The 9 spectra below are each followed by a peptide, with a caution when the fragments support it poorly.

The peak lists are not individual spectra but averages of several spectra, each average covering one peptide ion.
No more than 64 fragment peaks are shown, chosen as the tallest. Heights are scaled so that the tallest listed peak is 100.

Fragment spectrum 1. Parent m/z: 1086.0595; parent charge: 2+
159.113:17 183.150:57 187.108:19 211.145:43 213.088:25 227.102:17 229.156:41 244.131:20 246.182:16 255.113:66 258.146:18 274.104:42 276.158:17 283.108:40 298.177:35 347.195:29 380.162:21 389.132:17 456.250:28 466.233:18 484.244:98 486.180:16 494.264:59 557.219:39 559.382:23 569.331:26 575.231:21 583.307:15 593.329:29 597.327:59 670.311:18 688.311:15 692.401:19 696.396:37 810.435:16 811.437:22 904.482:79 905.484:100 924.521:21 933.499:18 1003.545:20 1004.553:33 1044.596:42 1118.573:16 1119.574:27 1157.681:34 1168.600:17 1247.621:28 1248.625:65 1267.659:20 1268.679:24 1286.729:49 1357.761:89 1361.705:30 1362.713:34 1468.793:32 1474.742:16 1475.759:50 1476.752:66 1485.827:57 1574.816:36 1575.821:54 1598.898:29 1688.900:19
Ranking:
- PLSGEIVN(+0.98)IEDVPDVVFAEK (near certain, 99%)
Bonds covered: 15 of 19
Fragment assignments:
- a2, 183.15
- b2, 211.15
- y2-H2O, 258.15
- int(SGE), 274.10
- y2, 276.16
- b3, 298.18
- y3, 347.20
- a5, 456.25
- b5-H2O, 466.23
- b5, 484.24
- y4, 494.26
- a6, 569.33
- y5, 593.33
- b6, 597.33
- y6, 692.40
- b7, 696.40
- b8, 811.44
- y8, 904.48
- b9, 924.52
- y9, 1003.55
- y10, 1118.57
- y11, 1247.62
- b12, 1267.66
- b12 isotope, 1268.68
- y14, 1574.82
- y14 isotope, 1575.82

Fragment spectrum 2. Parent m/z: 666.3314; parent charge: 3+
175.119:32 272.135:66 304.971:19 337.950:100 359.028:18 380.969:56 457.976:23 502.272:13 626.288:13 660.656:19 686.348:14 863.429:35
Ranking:
- RDPQEAERLAAEEQAQR (very likely, 90%)
Bonds covered: 4 of 16
Fragment assignments:
- y1, 175.12
- b2, 272.14
- y4, 502.27
- b5, 626.29
- precursor-NH3+++, 660.66
- y12++, 686.35
- y15++, 863.43

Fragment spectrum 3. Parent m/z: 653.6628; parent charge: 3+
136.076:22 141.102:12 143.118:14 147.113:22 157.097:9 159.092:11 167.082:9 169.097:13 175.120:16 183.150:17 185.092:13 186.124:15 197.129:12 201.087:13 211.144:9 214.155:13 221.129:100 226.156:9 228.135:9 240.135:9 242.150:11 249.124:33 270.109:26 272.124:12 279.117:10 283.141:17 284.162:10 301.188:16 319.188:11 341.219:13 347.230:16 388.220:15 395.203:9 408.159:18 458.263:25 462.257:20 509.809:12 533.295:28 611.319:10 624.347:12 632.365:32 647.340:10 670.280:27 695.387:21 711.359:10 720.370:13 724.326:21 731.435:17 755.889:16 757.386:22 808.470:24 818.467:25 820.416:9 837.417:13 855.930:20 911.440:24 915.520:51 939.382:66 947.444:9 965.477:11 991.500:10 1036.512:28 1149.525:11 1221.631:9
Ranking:
- QIVLN(+0.98)C(+57.02)GEEPSVVAN(+0.98)TVK (near certain, 99%)
Bonds covered: 10 of 17
Fragment assignments:
- y1, 147.11
- a2, 214.16
- b2, 242.15
- int(PSV), 284.16
- b3, 341.22
- y3, 347.23
- y9++, 458.26
- y4, 462.26
- y5, 533.30
- y6, 632.37
- y7, 731.44
- y8, 818.47
- y9, 915.52

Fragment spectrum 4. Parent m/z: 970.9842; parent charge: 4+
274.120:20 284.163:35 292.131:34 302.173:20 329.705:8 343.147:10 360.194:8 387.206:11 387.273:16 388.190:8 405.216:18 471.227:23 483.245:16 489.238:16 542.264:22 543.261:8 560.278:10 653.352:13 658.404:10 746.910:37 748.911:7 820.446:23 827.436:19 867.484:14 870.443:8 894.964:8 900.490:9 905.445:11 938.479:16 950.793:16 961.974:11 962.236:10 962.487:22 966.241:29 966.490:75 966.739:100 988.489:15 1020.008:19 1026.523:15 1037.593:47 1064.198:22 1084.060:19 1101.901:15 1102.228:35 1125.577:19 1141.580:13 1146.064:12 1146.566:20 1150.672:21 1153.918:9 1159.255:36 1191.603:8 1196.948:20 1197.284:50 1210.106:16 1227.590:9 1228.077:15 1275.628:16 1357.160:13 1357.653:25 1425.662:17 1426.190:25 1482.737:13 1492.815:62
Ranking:
- QYITALN(+0.98)IIHYMHDKYSYEASLMALHDRDVIR (near certain, 99%)
Bonds covered: 16 of 31
Fragment assignments:
- b2-H2O, 274.12
- b2, 292.13
- y5++, 329.71
- y3, 387.27
- b3-NH3, 388.19
- b3, 405.22
- b4-NH3, 489.24
- int(KYSY), 542.26
- int(KYSY) isotope, 543.26
- b5-NH3, 560.28
- y5, 658.40
- y13++, 748.91
- y15++, 894.96
- b8-H2O, 900.49
- y16++, 938.48
- y23+++, 950.79
- precursor-H2O++++, 966.49
- precursor-NH3++++, 966.74
- y24+++, 988.49
- y17++, 1020.01
- y18++, 1084.06
- y27+++, 1102.23
- y19++, 1141.58
- y30+++, 1197.28
- y20++, 1210.11
- y21++, 1275.63
- y22++, 1357.16
- y22++ isotope, 1357.65

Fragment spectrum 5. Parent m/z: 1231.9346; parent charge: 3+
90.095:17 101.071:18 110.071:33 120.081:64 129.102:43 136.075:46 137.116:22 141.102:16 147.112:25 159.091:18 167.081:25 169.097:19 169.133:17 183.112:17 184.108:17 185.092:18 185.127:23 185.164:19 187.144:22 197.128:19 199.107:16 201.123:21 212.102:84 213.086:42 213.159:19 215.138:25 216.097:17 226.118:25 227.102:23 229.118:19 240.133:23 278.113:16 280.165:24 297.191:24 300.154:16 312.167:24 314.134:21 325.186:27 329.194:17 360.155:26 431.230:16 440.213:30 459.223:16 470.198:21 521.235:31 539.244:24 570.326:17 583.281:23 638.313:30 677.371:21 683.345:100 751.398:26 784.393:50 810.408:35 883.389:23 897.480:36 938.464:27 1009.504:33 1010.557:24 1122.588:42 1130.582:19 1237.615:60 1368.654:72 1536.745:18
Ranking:
- Q(-17.03)FPNIDNAYM(+15.99)ELGTNRADAVLHDTPN(+0.98)ILYFIK (long shot, 25%)
- Q(-17.03)FPNIDNAYM(+15.99)ELGTN(+0.98)RADAVLHDTPNILYFIK (long shot, 25%)
- Q(-17.03)FPNIDN(+0.98)AYM(+15.99)ELGTNRADAVLHDTPNILYFIK (long shot, 5%)
- something else (toss-up, 45%)
The peaks do not settle the modification site.
Fragment assignments (first sequence):
- immonium H, 110.07
- immonium F, 120.08
- y1-H2O, 129.10
- immonium Y, 136.08
- y1, 147.11
- b4, 470.20
- y4, 570.33
- b5, 583.28
- b8, 883.39

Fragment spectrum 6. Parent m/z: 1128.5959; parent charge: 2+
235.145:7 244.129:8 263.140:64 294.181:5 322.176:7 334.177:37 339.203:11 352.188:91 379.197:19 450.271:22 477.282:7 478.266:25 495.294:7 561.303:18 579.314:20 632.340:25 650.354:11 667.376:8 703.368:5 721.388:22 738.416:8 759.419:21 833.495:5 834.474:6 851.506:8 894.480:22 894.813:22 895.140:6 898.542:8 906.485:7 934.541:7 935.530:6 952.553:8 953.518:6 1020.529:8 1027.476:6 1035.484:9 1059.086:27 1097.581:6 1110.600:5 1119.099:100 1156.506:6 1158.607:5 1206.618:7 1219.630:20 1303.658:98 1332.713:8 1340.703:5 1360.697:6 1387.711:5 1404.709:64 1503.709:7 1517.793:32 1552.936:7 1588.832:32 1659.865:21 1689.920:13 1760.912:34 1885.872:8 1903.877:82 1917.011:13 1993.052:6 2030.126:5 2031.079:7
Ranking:
- Q(+0.98)PIGVTAAITPWNFPAAMITR (near certain, 98%)
Bonds covered: 11 of 20
Fragment assignments:
- int(TAA), 244.13
- b3-H2O, 322.18
- b4-H2O, 379.20
- b5-H2O, 478.27
- b6-H2O, 579.31
- b7-H2O, 650.35
- b8-H2O, 721.39
- y7, 759.42
- b9-H2O, 834.47
- y8, 906.49
- y9, 1020.53
- y10, 1206.62
- b12-NH3, 1219.63
- y11, 1303.66
- y12, 1404.71
- y13, 1517.79
- y14, 1588.83
- y15, 1659.87
- y16, 1760.91
- y18, 1917.01

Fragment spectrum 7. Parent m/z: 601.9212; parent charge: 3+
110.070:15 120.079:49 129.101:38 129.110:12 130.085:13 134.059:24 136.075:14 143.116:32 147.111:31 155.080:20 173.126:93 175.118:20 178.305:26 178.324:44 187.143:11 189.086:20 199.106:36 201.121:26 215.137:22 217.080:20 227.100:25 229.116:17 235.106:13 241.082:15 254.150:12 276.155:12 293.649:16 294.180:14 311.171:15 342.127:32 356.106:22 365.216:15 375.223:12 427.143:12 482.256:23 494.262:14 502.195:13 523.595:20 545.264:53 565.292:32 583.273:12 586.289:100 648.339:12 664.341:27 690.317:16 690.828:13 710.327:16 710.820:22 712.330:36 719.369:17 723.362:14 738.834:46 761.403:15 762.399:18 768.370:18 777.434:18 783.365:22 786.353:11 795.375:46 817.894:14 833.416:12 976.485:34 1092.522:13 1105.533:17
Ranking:
- QEDAN(+0.98)FSNNAM(+15.99)AEAFK (toss-up, 45%)
- QEDANFSN(+0.98)NAM(+15.99)AEAFK (long shot, 25%)
- QEDANFSNN(+0.98)AM(+15.99)AEAFK (long shot, 20%)
The peaks do not settle the modification site.
Fragment assignments (first sequence):
- immonium F, 120.08
- y1-H2O, 129.10
- y1-NH3, 130.09
- y1, 147.11
- b2-NH3, 241.08
- y2, 294.18
- b3-NH3, 356.11
- y3, 365.22
- b4-NH3, 427.14
- y4, 494.26
- y5, 565.29
- y6-CH4SO, 648.34
- y6, 712.33
- y7-CH4SO, 719.37
- y7, 783.37
- y8-CH4SO, 833.42

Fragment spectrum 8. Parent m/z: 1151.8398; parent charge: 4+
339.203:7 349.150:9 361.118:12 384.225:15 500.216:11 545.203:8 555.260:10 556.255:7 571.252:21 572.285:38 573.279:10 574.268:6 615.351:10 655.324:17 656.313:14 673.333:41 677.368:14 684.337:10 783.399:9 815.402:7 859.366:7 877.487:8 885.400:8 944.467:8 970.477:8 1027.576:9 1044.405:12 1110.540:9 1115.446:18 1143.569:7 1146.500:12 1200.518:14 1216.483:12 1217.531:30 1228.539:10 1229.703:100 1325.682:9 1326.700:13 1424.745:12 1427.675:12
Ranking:
- QGVVTDNGNVILDVHGMEILDPIAM(+15.99)EN(+0.98)AIN(+0.98)AIPGVVTVGLFANR (long shot, 30%)
- QGVVTDNGNVILDVHGM(+15.99)EILDPIAMEN(+0.98)AIN(+0.98)AIPGVVTVGLFANR (long shot, 15%)
- QGVVTDN(+0.98)GN(+0.98)VILDVHGMEILDPIAM(+15.99)ENAINAIPGVVTVGLFANR (long shot, 5%)
- something else (toss-up, 50%)
The peaks do not settle the modification site.
Fragment assignments (first sequence):
- y6++, 339.20
- b4, 384.23
- y12++, 615.35
- y6, 677.37
- y8, 877.49
- b9, 885.40
- y19-NH3++, 970.48
- b21++, 1110.54
- y12, 1229.70
- b13, 1325.68
- b13 isotope, 1326.70
- b14, 1424.75

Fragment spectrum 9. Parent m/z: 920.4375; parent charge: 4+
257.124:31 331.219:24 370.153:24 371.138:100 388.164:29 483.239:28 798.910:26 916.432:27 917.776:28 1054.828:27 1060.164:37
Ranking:
- QQMLPNTN(+0.98)GGMLNSNRNPDSSLNQQHMLPERR (long shot, 25%)
- QQMLPNTNGGMLNSNRNPDSSLN(+0.98)QQHMLPERR (long shot, 20%)
- something else (toss-up, 55%)
The peaks do not settle the modification site.
Fragment assignments (first sequence):
- b2, 257.12
- y2, 331.22
- b3-H2O, 370.15
- b3-NH3, 371.14
- b3, 388.16
- b4-H2O, 483.24
- y24+++, 917.78
- y28+++, 1060.16

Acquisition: Organism(s): Escherichia coli. Fragmentation: HCD.